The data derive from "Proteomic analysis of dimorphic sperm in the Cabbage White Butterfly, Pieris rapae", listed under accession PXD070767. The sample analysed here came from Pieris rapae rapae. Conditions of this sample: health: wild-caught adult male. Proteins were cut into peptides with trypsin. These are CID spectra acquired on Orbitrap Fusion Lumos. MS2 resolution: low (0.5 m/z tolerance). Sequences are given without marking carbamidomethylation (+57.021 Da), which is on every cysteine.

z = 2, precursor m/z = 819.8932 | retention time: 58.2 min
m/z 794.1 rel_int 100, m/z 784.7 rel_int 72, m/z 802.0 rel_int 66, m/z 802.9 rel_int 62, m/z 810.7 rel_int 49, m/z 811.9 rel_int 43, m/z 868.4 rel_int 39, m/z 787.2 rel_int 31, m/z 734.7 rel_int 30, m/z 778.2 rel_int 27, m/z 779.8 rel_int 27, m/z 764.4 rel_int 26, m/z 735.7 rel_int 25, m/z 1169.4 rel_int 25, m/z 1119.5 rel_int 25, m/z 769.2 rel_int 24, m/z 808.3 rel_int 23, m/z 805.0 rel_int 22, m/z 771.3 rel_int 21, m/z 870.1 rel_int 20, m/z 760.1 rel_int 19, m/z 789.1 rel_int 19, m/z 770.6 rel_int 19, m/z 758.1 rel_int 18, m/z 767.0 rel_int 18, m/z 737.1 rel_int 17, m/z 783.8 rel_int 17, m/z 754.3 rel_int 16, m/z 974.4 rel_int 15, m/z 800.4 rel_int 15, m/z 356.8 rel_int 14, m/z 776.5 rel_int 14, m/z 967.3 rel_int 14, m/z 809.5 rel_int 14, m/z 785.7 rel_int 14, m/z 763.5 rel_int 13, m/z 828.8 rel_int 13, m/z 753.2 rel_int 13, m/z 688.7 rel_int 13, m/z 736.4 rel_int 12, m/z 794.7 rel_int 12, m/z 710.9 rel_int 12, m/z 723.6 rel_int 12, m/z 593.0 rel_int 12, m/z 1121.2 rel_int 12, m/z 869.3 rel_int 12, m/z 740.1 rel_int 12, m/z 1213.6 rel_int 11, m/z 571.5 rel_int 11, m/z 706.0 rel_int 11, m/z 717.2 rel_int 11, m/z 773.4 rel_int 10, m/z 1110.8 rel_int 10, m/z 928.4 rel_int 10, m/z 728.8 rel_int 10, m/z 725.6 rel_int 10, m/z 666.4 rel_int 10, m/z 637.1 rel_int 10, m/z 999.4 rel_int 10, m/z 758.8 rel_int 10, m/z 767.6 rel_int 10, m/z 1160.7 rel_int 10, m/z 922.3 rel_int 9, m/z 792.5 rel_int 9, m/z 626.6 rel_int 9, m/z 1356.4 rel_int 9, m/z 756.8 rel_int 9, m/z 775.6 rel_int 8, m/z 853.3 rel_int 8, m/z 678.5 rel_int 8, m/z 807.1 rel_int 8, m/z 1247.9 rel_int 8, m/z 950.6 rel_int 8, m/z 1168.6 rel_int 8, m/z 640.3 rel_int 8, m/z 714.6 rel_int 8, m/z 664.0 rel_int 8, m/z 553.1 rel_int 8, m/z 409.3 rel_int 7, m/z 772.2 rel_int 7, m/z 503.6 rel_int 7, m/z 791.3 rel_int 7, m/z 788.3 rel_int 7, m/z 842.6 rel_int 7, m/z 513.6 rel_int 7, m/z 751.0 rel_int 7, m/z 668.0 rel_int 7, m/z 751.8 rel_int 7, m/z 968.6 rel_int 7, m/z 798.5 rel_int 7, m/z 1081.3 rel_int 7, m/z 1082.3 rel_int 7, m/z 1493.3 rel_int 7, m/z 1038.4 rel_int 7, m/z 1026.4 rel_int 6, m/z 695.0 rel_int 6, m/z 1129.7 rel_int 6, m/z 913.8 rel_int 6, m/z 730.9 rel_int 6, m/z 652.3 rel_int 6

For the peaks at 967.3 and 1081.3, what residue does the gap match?
With a residue mass of 114.0, asparagine (N) matches the gap of 114.0.

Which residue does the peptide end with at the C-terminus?
K (lysine).

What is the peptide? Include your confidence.
GLNGESNVVECAYVK (99%)

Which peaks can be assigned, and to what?
ion	m/z
y3	409.3
y5	640.3
y13^2	734.7
b8-H2O	753.2
b8-NH3	754.3
y6	769.2
b8	771.3
b8 13C	772.2
y14^2	791.3
parent-H2O^2	810.7
b9-NH3	853.3
y7	868.4
y7 13C	869.3
y8	967.3
b10	999.4
y9	1081.3
y10	1168.6

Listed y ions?
y3, y5, y6, y7, y8, y9, y10, y13 and y14.

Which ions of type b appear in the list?
b8 and b10.

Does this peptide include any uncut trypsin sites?
No missed cleavages.

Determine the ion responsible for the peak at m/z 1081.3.
The peak at m/z 1081.3 is assigned to y9, which represents the last 9 residues (NVVECAYVK), charge 1+.